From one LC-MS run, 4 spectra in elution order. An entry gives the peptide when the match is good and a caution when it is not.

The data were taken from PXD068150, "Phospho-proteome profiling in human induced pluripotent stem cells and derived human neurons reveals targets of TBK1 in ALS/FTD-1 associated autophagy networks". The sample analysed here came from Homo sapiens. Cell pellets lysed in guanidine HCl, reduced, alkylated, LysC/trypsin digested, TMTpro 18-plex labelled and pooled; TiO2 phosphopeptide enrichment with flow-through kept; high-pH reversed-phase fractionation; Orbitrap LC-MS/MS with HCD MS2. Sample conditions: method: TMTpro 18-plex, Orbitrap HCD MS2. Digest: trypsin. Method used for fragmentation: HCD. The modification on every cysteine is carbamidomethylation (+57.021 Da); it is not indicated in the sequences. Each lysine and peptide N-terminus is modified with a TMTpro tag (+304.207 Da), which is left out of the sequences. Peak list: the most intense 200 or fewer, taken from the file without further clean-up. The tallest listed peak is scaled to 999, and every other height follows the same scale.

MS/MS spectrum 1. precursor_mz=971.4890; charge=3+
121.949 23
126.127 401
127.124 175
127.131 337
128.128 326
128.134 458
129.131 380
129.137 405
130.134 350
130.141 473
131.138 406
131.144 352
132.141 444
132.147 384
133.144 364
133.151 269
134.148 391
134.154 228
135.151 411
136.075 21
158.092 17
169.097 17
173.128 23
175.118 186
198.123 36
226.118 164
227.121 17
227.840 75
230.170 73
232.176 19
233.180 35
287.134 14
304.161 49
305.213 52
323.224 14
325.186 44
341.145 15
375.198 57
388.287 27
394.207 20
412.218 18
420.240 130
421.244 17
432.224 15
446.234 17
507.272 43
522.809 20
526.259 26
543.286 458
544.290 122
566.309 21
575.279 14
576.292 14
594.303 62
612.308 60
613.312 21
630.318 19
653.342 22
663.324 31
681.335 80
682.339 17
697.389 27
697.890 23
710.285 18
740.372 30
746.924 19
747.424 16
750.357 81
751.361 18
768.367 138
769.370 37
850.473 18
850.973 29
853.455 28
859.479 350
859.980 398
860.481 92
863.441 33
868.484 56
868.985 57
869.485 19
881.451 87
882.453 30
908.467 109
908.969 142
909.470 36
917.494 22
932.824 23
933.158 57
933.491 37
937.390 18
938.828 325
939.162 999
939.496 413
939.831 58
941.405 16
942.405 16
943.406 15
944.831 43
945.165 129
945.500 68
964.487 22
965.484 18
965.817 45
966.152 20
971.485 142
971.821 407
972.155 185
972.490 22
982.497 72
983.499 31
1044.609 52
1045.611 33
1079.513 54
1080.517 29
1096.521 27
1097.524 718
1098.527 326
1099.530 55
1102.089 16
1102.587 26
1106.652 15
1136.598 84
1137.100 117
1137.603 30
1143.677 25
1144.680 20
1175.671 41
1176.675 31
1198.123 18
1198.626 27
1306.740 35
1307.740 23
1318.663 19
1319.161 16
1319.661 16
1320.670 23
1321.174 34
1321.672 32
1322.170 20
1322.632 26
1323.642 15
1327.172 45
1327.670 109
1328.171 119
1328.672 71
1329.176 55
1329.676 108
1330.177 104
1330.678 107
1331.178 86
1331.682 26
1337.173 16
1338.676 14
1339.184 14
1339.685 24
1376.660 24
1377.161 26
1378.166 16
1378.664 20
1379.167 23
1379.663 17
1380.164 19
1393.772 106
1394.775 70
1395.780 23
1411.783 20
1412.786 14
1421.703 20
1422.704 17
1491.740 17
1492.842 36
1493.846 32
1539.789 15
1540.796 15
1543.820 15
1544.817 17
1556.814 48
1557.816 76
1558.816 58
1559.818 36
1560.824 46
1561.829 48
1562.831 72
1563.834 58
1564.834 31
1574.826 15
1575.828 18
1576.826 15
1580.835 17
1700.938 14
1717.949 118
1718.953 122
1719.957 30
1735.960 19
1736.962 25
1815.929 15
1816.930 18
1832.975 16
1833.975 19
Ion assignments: 126.127 [reporter ion]; 127.124 [reporter ion]; 127.131 [reporter ion]; 128.128 [reporter ion]; 128.134 [reporter ion]; 129.131 [reporter ion]; 129.137 [reporter ion]; 130.134 [reporter ion]; 130.141 [reporter ion]; 131.138 [reporter ion]; 131.144 [reporter ion]; 132.141 [reporter ion]; 132.147 [reporter ion]; 133.144 [reporter ion]; 133.151 [reporter ion]; 134.148 [reporter ion]; 134.154 [reporter ion]; 135.151 [reporter ion]; 136.075 [imm(Y)]; 158.092 [y1-NH3]; 169.097 [int(PA)]; 175.118 [y1]; 198.123 [int(PQ-CO)]; 226.118 [int(PQ)]; 227.121 [int(PQ) M+1]; 287.134 [y2-NH3]; 304.161 [y2]; 305.213 [tag ion]; 325.186 [int(PQV)]; 341.145 [int(DPQ)]; 375.198 [y3]; 412.218 [int(PQVS)]; 420.240 [b1]; 421.244 [b1 M+1]; 446.234 [y4]; 507.272 [b2]; 522.809 [y7-H3PO4 2+]; 526.259 [y5-NH3]; 543.286 [y5]; 544.290 [y5 M+1]; 566.309 [a3]; 575.279 [int(PQVSY)]; 576.292 [b3-H2O]; 594.303 [b3]; 612.308 [y6-H3PO4]; 613.312 [y6-H3PO4 M+1]; 653.342 [a4]; 663.324 [b4-H2O]; 681.335 [b4]; 682.339 [b4 M+1]; 697.389 [y10-H3PO4 2+]; 697.890 [y10-H3PO4 2+ M+1]; 710.285 [y6]; 740.372 [a5]; 746.924 [y11-H3PO4 2+]; 747.424 [y11-H3PO4 2+ M+1]; 750.357 [b5-H2O]; 751.361 [b5-H2O M+1]; 768.367 [b5]; 769.370 [b5 M+1]; 853.455 [a6]; 859.479 [y13-H3PO4 2+]; 859.980 [y13-H3PO4 2+ M+1]; 860.481 [y13-H3PO4 2+ M+2]; 863.441 [b6-H2O]; 881.451 [b6]; 882.453 [b6 M+1]; 908.467 [y13 2+]; 908.969 [y13 2+ M+1]; 909.470 [y13 2+ M+2]; 938.828 [precursor-H3PO4 3+]; 939.162 [precursor-H3PO4 3+ M+1]; 939.496 [precursor-H3PO4 3+ M+2]; 939.831 [precursor-H3PO4 3+ M+3]; 964.487 [b7-H2O]; 965.484 [b7-H2O M+1]; 965.817 [precursor-NH3 3+]; 966.152 [precursor-NH3 3+ M+1]; 971.485 [precursor 3+]; 971.821 [precursor 3+ M+1]; 972.155 [precursor 3+ M+2]; 972.490 [precursor 3+ M+3]; 982.497 [b7]; 983.499 [b7 M+1]; 1044.609 [y7-H3PO4]; 1045.611 [y7-H3PO4 M+1]; 1079.513 [b8-H2O]; 1080.517 [b8-H2O M+1]; 1097.524 [b8]; 1098.527 [b8 M+1]; 1099.530 [b8 M+2]; 1102.089 [b15 2+]; 1102.587 [b15 2+ M+1]; 1136.598 [b16-H3PO4 2+]; 1137.100 [b16-H3PO4 2+ M+1]; 1137.603 [b16-H3PO4 2+ M+2]; 1143.677 [y8-H3PO4]; 1144.680 [y8-H3PO4 M+1]; 1198.123 [y20-H3PO4 2+]; 1198.626 [y20-H3PO4 2+ M+1]; 1306.740 [y9-H3PO4]; 1307.740 [y9-H3PO4 M+1]; 1320.670 [b20-H3PO4 2+]; 1321.174 [b20-H3PO4 2+ M+1]; 1321.672 [b20-H3PO4 2+ M+2]; 1322.170 [b20-H3PO4 2+ M+3]; 1322.632 [b10]; 1323.642 [b10 M+1]; 1393.772 [y10-H3PO4]; 1394.775 [y10-H3PO4 M+1]; 1395.780 [y10-H3PO4 M+2]; 1421.703 [b11]; 1422.704 [b11 M+1]; 1491.740 [y10]; 1492.842 [y11-H3PO4]; 1493.846 [y11-H3PO4 M+1]; 1717.949 [y13-H3PO4]; 1718.953 [y13-H3PO4 M+1]; 1719.957 [y13-H3PO4 M+2]; 1815.929 [y13]; 1816.930 [y13 M+1]; 1832.975 [y14-H3PO4]; 1833.975 [y14-H3PO4 M+1]
Peptide: DSSSSLTDPQVSYVKS[+79.9663]PAAER
P(correct): 99%
Other contenders: none

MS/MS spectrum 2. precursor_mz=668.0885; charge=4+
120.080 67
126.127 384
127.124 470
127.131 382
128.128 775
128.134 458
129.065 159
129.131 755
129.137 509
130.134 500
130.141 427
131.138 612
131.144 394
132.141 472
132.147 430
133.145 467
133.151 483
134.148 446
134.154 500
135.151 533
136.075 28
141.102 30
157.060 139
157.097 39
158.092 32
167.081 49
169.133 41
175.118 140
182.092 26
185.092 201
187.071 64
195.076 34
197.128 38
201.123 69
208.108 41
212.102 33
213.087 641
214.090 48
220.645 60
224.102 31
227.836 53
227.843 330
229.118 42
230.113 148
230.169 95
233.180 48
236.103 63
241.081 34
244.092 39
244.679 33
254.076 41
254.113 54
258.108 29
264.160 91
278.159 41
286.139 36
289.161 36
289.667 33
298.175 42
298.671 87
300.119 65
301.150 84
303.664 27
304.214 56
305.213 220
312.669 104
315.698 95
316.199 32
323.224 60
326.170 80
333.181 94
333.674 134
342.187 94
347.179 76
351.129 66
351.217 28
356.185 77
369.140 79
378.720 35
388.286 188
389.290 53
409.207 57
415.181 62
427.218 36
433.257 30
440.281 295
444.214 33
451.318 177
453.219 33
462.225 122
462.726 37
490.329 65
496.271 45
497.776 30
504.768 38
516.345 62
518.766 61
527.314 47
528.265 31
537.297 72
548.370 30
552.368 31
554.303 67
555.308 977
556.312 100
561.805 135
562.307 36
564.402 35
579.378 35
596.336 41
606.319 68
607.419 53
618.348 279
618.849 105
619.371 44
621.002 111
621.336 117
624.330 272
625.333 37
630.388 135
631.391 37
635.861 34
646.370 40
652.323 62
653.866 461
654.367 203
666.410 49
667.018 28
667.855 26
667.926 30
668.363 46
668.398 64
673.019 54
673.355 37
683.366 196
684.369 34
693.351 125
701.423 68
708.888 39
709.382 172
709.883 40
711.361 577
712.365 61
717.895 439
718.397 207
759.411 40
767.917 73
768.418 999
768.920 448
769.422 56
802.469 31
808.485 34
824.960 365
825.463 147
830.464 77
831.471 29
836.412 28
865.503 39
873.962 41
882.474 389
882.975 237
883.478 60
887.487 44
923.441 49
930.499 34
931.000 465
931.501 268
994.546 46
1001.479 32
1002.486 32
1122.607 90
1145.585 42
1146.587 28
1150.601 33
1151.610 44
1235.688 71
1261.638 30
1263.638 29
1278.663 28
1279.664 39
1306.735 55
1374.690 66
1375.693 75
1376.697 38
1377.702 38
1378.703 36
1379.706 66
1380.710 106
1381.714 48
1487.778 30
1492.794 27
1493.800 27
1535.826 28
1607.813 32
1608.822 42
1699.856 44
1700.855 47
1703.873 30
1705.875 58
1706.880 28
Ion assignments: 126.127 [reporter ion]; 127.124 [reporter ion]; 127.131 [reporter ion]; 128.128 [reporter ion]; 128.134 [reporter ion]; 129.131 [reporter ion]; 129.137 [reporter ion]; 130.134 [reporter ion]; 130.141 [reporter ion]; 131.138 [reporter ion]; 131.144 [reporter ion]; 132.141 [reporter ion]; 132.147 [reporter ion]; 133.145 [reporter ion]; 133.151 [reporter ion]; 134.148 [reporter ion]; 134.154 [reporter ion]; 135.151 [reporter ion]; 136.075 [imm(Y)]; 157.097 [int(SP-CO)]; 158.092 [y1-NH3]; 167.081 [int(SP-H2O)]; 175.118 [y1]; 185.092 [int(SP)]; 201.123 [int(DI-CO)]; 212.102 [int(TQ-H2O)]; 213.087 [int(PD)]; 214.090 [int(PD) M+1]; 229.118 [int(DI)]; 230.113 [int(TQ)]; 258.108 [int(QE)]; 300.119 [int(SPD)]; 301.150 [int(TQA)]; 304.214 [y2 2+]; 305.213 [tag ion]; 326.170 [int(PDI)]; 427.218 [int(PDIT)]; 433.257 [y4 2+]; 497.776 [y5 2+]; 527.314 [a2]; 537.297 [b2-H2O]; 555.308 [b2]; 556.312 [b2 M+1]; 561.805 [y6 2+]; 562.307 [y6 2+ M+1]; 607.419 [y2]; 618.348 [y7 2+]; 618.849 [y7 2+ M+1]; 621.002 [y13 3+]; 621.336 [y13 3+ M+1]; 624.330 [b3-H3PO4]; 625.333 [b3-H3PO4 M+1]; 653.866 [y8 2+]; 654.367 [y8 2+ M+1]; 708.888 [y9-H2O 2+]; 709.382 [y9-NH3 2+]; 709.883 [y9-NH3 2+ M+1]; 711.361 [b4-H3PO4]; 712.365 [b4-H3PO4 M+1]; 717.895 [y9 2+]; 718.397 [y9 2+ M+1]; 759.411 [y10-H2O 2+]; 768.418 [y10 2+]; 768.920 [y10 2+ M+1]; 769.422 [y10 2+ M+2]; 824.960 [y11 2+]; 825.463 [y11 2+ M+1]; 865.503 [y4]; 873.962 [y12-NH3 2+]; 882.474 [y12 2+]; 882.975 [y12 2+ M+1]; 883.478 [y12 2+ M+2]; 923.441 [b6-H3PO4]; 931.000 [y13 2+]; 931.501 [y13 2+ M+1]; 994.546 [y5]; 1122.607 [y6]; 1235.688 [y7]; 1306.735 [y8]; 1535.826 [y10]
Peptide: SYS[+79.9663]SPDITQAIQEEEKR
P(correct): 65%
Other contenders: SYSS[+79.9663]PDITQAIQEEEKR 35%
Same sequence; the site is what is uncertain.

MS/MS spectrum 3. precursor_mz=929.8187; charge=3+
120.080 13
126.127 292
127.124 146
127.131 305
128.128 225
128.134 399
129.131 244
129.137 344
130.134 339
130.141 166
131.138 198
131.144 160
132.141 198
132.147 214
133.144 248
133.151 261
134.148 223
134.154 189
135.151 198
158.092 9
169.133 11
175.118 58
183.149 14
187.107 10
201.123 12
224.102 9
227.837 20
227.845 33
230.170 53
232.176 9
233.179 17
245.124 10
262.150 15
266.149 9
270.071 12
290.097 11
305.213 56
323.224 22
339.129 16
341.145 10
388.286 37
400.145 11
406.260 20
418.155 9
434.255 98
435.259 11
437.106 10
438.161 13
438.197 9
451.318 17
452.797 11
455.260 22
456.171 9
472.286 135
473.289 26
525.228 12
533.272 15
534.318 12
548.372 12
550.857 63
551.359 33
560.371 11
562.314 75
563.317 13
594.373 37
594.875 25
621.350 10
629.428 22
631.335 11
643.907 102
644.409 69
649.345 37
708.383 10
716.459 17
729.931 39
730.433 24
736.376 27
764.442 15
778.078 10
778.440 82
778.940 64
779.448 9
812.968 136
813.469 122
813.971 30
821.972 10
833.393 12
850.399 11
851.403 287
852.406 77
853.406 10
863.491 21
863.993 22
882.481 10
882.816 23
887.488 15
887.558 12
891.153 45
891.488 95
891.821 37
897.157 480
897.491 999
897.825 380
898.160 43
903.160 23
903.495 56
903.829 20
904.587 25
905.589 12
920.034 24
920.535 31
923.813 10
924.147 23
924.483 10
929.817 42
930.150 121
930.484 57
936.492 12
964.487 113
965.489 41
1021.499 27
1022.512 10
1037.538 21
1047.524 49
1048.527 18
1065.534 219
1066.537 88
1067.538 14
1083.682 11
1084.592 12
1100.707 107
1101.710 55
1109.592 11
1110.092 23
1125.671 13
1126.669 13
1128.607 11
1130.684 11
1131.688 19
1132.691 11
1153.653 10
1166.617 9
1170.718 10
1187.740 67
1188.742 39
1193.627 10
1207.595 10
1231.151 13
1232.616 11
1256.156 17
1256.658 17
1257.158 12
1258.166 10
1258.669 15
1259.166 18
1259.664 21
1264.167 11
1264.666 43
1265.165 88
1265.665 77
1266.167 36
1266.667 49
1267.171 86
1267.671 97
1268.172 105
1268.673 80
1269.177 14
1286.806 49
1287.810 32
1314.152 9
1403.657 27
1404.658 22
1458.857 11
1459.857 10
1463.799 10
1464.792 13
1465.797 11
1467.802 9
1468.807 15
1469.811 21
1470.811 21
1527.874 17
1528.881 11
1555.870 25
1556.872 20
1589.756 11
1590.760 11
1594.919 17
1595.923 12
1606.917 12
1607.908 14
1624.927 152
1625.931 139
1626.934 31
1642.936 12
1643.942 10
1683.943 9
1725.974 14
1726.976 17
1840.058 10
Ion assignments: 126.127 [reporter ion]; 127.124 [reporter ion]; 127.131 [reporter ion]; 128.128 [reporter ion]; 128.134 [reporter ion]; 129.131 [reporter ion]; 129.137 [reporter ion]; 130.134 [reporter ion]; 130.141 [reporter ion]; 131.138 [reporter ion]; 131.144 [reporter ion]; 132.141 [reporter ion]; 132.147 [reporter ion]; 133.144 [reporter ion]; 133.151 [reporter ion]; 134.148 [reporter ion]; 134.154 [reporter ion]; 135.151 [reporter ion]; 158.092 [y1-NH3]; 175.118 [y1]; 187.107 [int(VS)]; 201.123 [int(LS)]; 245.124 [y2-NH3]; 262.150 [y2]; 290.097 [int(SSD)]; 305.213 [tag ion]; 406.260 [a1]; 418.155 [int(QSSD)]; 434.255 [b1]; 435.259 [b1 M+1]; 437.106 [int(PS[+79.9663]GD)]; 452.797 [y5 2+]; 455.260 [y4-NH3]; 472.286 [y4]; 473.289 [y4 M+1]; 534.318 [a2]; 550.857 [y7 2+]; 551.359 [y7 2+ M+1]; 562.314 [b2]; 563.317 [b2 M+1]; 594.373 [y8 2+]; 594.875 [y8 2+ M+1]; 621.350 [a3]; 629.428 [int(PVK)]; 631.335 [b3-H2O]; 643.907 [y9 2+]; 644.409 [y9 2+ M+1]; 649.345 [b3]; 708.383 [a4]; 716.459 [int(SPVK)]; 729.931 [y11 2+]; 730.433 [y11 2+ M+1]; 736.376 [b4]; 764.442 [y12-H3PO4 2+]; 812.968 [y13-H3PO4 2+]; 813.469 [y13-H3PO4 2+ M+1]; 813.971 [y13-H3PO4 2+ M+2]; 833.393 [b5-H2O]; 851.403 [b5]; 852.406 [b5 M+1]; 853.406 [b5 M+2]; 863.491 [y14-H3PO4 2+]; 863.993 [y14-H3PO4 2+ M+1]; 887.558 [y5-NH3]; 897.157 [precursor-H3PO4 3+]; 897.491 [precursor-H3PO4 3+ M+1]; 897.825 [precursor-H3PO4 3+ M+2]; 898.160 [precursor-H3PO4 3+ M+3]; 904.587 [y5]; 905.589 [y5 M+1]; 920.034 [y15-H3PO4 2+]; 920.535 [y15-H3PO4 2+ M+1]; 923.813 [precursor-H2O 3+]; 924.147 [precursor-NH3 3+]; 924.483 [precursor-NH3 3+ M+1]; 929.817 [precursor 3+]; 930.150 [precursor 3+ M+1]; 930.484 [precursor 3+ M+2]; 936.492 [a6]; 964.487 [b6]; 965.489 [b6 M+1]; 1037.538 [a7]; 1047.524 [b7-H2O]; 1048.527 [b7-H2O M+1]; 1065.534 [b7]; 1066.537 [b7 M+1]; 1067.538 [b7 M+2]; 1083.682 [y7-NH3]; 1100.707 [y7]; 1101.710 [y7 M+1]; 1109.592 [b16-H3PO4 2+]; 1110.092 [b16-H3PO4 2+ M+1]; 1128.607 [y19-H3PO4 2+]; 1170.718 [y8-NH3]; 1187.740 [y8]; 1188.742 [y8 M+1]; 1286.806 [y9]; 1287.810 [y9 M+1]; 1403.657 [b11-H3PO4]; 1404.658 [b11-H3PO4 M+1]; 1458.857 [y11]; 1459.857 [y11 M+1]; 1527.874 [y12-H3PO4]; 1528.881 [y12-H3PO4 M+1]; 1589.756 [b13-H3PO4]; 1590.760 [b13-H3PO4 M+1]; 1624.927 [y13-H3PO4]; 1625.931 [y13-H3PO4 M+1]; 1626.934 [y13-H3PO4 M+2]; 1725.974 [y14-H3PO4]; 1726.976 [y14-H3PO4 M+1]
Peptide: EQSSDLTPS[+79.9663]GDVSPVKPLSR
P(correct): 99%
Other contenders: none

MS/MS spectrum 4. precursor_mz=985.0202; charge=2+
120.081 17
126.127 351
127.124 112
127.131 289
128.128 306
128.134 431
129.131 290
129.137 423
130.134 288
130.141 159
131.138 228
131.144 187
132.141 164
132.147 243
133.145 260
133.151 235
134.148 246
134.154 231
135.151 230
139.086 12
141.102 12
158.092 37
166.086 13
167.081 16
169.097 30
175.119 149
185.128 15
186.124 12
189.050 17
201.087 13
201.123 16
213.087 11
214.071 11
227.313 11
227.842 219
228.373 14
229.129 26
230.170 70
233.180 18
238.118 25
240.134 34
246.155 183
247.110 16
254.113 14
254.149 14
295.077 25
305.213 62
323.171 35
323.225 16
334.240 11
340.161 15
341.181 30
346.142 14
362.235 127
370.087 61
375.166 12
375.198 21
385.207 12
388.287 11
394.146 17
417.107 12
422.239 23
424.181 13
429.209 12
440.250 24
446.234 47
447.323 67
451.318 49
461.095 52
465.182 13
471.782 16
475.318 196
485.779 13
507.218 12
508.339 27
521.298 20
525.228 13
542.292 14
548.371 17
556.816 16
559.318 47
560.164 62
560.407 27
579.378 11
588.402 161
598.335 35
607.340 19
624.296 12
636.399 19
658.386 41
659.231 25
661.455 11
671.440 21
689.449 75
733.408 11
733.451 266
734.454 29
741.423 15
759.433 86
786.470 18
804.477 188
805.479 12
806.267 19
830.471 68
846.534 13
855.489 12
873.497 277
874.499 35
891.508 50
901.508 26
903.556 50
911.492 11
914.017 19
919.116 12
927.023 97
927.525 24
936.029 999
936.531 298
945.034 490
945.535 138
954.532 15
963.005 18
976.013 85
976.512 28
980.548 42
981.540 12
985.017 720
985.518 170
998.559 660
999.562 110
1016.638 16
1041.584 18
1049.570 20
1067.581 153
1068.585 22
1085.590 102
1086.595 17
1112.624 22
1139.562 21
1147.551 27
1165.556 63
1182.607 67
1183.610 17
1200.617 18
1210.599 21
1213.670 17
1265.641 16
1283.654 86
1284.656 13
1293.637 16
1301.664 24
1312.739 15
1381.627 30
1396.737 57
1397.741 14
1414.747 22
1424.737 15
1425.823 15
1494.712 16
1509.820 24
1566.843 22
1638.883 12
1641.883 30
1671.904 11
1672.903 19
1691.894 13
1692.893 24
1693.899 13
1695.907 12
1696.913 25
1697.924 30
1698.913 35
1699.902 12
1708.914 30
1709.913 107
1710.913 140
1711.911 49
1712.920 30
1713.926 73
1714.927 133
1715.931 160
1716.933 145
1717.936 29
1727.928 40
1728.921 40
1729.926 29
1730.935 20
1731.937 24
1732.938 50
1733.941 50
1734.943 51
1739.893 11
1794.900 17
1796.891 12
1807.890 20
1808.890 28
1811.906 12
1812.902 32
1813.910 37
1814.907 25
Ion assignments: 126.127 [reporter ion]; 127.124 [reporter ion]; 127.131 [reporter ion]; 128.128 [reporter ion]; 128.134 [reporter ion]; 129.131 [reporter ion]; 129.137 [reporter ion]; 130.134 [reporter ion]; 130.141 [reporter ion]; 131.138 [reporter ion]; 131.144 [reporter ion]; 132.141 [reporter ion]; 132.147 [reporter ion]; 133.145 [reporter ion]; 133.151 [reporter ion]; 134.148 [reporter ion]; 134.154 [reporter ion]; 135.151 [reporter ion]; 141.102 [int(PA-CO)]; 158.092 [y1-NH3]; 169.097 [int(PA)]; 175.119 [y1]; 185.128 [int(LA)]; 201.087 [int(AE)]; 201.123 [int(TV)]; 229.129 [y2-NH3]; 240.134 [int(PAA)]; 246.155 [y2]; 305.213 [tag ion]; 334.240 [a1]; 341.181 [int(PAAT)]; 362.235 [b1]; 375.198 [y3]; 385.207 [int(LAEA)]; 429.209 [y4-NH3]; 440.250 [int(PAATV)]; 446.234 [y4]; 447.323 [a2]; 475.318 [b2]; 542.292 [y5-NH3]; 559.318 [y5]; 560.407 [a3]; 588.402 [b3]; 658.386 [y6]; 661.455 [a4]; 671.440 [b4-H2O]; 689.449 [b4]; 741.423 [y7-H2O]; 759.433 [y7]; 786.470 [b5-H2O]; 804.477 [b5]; 805.479 [b5 M+1]; 830.471 [y8]; 873.497 [b6-H3PO4]; 874.499 [b6-H3PO4 M+1]; 901.508 [y9]; 936.029 [precursor-H3PO4 2+]; 936.531 [precursor-H3PO4 2+ M+1]; 976.013 [precursor-H2O 2+]; 976.512 [precursor-H2O 2+ M+1]; 980.548 [y10-H2O]; 981.540 [y10-NH3]; 985.017 [precursor 2+]; 985.518 [precursor 2+ M+1]; 998.559 [y10]; 999.562 [y10 M+1]; 1041.584 [b8-H3PO4]; 1067.581 [y11-H3PO4]; 1068.585 [y11-H3PO4 M+1]; 1112.624 [b9-H3PO4]; 1139.562 [b8]; 1147.551 [y11-H2O]; 1165.556 [y11]; 1182.607 [y12-H3PO4]; 1183.610 [y12-H3PO4 M+1]; 1210.599 [b9]; 1213.670 [b10-H3PO4]; 1283.654 [y13-H3PO4]; 1284.656 [y13-H3PO4 M+1]; 1293.637 [b10-H2O]; 1312.739 [b11-H3PO4]; 1381.627 [y13]; 1396.737 [y14-H3PO4]; 1397.741 [y14-H3PO4 M+1]; 1425.823 [b12-H3PO4]; 1494.712 [y14]; 1509.820 [y15-H3PO4]; 1794.900 [b15]
Peptide: GLLTDS[+79.9663]PAATVLAEAR
P(correct): 99%
Other contenders: none